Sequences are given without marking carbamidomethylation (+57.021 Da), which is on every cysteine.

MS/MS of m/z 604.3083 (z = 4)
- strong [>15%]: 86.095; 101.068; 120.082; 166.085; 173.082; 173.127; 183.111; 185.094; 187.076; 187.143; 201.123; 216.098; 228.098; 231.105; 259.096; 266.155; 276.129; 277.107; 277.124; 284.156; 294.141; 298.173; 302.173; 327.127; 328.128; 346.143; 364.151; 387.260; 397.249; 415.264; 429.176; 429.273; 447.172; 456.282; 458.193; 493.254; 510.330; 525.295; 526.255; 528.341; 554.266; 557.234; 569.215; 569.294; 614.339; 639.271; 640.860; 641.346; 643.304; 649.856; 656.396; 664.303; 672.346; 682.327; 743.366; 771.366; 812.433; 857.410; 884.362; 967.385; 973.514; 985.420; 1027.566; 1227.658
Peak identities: 166.09 = y1, 294.14 = y2, 639.27 = y5, 884.36 = y8, 985.42 = y9, 201.12 = b2, 302.17 = b3, 528.34 = b5, 656.40 = b6, 277.12 = y2-NH3, 364.15 = y3-NH3, 967.39 = y9-H2O, 183.11 = b2-H2O, 284.16 = b3-H2O, 397.25 = b4-H2O, 510.33 = b5-H2O, 1227.66 = b13-H2O, 173.13 = a2, 216.10 = internal-SQ, 429.27 = internal-TTII, 447.17 = internal-STEE, 456.28 = internal-TIIQ, 86.10 = imm. L/I, 120.08 = imm. F
Proposed peptides: {"VTTIIQGGTSSVTALTGSTEESQF": "90%"}
Modifications: none
Formula: C102H168N26O41
Mass error: +7.5 ppm
Share of listed intensity explained: 49%
Cleavages seen: 9 of 23
Protein match: Isocitrate lyase (aceA, P0A9G6)
Protein positions: 411-434
Protein's organism: Escherichia coli
Observed mass: 2413.204 Da
Order not fixed by the main ion series: V1-T2, G7-L15, G17-T19, E20-S22

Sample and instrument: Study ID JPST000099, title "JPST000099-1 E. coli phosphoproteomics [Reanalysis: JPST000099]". In terms of species, the sample is from Escherichia coli. Digestion: trypsin. Analysis was carried out on TripleTOF 5600.